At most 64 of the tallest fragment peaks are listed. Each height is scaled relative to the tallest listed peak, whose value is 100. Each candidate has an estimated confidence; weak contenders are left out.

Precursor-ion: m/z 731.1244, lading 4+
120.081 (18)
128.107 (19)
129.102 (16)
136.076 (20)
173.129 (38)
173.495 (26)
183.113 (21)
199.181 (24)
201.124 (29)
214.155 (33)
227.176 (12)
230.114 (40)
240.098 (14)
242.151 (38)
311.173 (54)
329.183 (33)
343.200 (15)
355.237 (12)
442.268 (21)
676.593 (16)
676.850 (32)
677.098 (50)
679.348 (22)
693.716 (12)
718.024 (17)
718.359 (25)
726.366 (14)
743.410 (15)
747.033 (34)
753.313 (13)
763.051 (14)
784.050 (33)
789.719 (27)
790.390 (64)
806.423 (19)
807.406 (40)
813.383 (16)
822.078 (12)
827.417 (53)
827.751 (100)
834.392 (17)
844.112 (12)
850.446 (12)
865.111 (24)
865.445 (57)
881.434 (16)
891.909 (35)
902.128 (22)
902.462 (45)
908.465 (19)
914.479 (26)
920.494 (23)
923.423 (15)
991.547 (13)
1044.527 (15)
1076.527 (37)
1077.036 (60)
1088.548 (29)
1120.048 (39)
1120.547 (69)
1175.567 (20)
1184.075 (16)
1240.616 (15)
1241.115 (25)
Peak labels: 679.348 -> y5, 807.406 -> y6, 920.494 -> y7, 1076.527 -> y17^2+, 718.024 -> y17^3+, 1120.048 -> y18^2+, 747.033 -> y18^3+, 1184.075 -> y19^2+, 789.719 -> y19^3+, 1240.616 -> y20^2+, 827.417 -> y20^3+, 865.111 -> y21^3+, 201.124 -> b2, 329.183 -> b3, 442.268 -> b4, 129.102 -> y1-H2O, 743.410 -> y6-CH4SO, 1044.527 -> y17-CH4SO^2+, 1175.567 -> y19-NH3^2+, 183.113 -> b2-H2O, 311.173 -> b3-H2O, 173.129 -> a2, 343.200 -> internal TQI, 355.237 -> internal QIL, 120.081 -> imm F, 718.359 -> y17^3+ M+1, 827.751 -> y20^3+ M+1, 865.445 -> y21^3+ M+1, 1077.036 -> y17^2+ M+1, 1120.547 -> y18^2+ M+1, 1241.115 -> y20^2+ M+1
Top hit: VTQILQSPAFREDLEC(cm)LIQEQM(ox)KK, fairly confident
Modifications: carboxymethylation on C16 and oxidation on M22
Calculated mass: 2920.4674 Da
Error: +0.4 ppm
Explained intensity: 56%
Protein match: Gamma-adducin (ADD3, Q9UEY8)
Neutral mass: 2920.468 Da
Residues whose order the peaks leave open: V1-T2, P8-L17, E20-K24

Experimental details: The biological source of the sample is Homo sapiens. Proteolytic enzyme: trypsin. Instrument = Orbitrap Fusion.